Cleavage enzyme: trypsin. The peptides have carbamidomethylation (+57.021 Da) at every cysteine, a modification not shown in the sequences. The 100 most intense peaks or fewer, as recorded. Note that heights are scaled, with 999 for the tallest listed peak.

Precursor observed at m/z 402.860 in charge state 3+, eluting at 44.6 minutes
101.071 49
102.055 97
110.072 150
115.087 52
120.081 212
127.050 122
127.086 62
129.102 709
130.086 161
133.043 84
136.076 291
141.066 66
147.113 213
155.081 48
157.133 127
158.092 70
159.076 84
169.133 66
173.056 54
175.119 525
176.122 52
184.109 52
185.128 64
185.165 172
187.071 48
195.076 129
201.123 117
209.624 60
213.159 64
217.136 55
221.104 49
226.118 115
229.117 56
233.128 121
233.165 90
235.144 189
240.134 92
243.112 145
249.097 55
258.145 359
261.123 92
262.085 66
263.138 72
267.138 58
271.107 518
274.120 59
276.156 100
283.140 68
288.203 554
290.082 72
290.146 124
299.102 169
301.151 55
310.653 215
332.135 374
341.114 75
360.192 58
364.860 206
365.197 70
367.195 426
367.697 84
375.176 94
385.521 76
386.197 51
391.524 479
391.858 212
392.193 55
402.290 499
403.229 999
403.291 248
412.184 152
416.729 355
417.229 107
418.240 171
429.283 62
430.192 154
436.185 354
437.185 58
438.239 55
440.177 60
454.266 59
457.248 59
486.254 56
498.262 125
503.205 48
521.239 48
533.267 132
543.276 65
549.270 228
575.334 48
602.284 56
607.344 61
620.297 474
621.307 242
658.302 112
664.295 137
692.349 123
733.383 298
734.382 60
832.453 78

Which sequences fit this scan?
1) GDKELDLCEK | firm

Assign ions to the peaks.
E immonium: 102.06
y(1)-H2O: 129.10
y(1)-NH3: 130.09
C(cam) immonium: 133.04
y(1): 147.11
b(2): 173.06
y(2)-H2O: 258.15
b(5)-H2O++: 263.14
y(2): 276.16
b(3)-H2O: 283.14
b(3): 301.15
b(7)++: 386.20
b(4)-H2O: 412.18
b(4): 430.19
y(3): 436.19
y(3) isotope: 437.19
b(5): 543.28
y(4): 549.27
b(6): 658.30
y(5): 664.30
Looks chimeric with: NPYVLSDKDR [z=3] - y(1) 175.12, y(2) 290.15, y(3) 418.24, y(4) 533.27, y(5) 620.30, y(6) 733.38, y(7) 832.45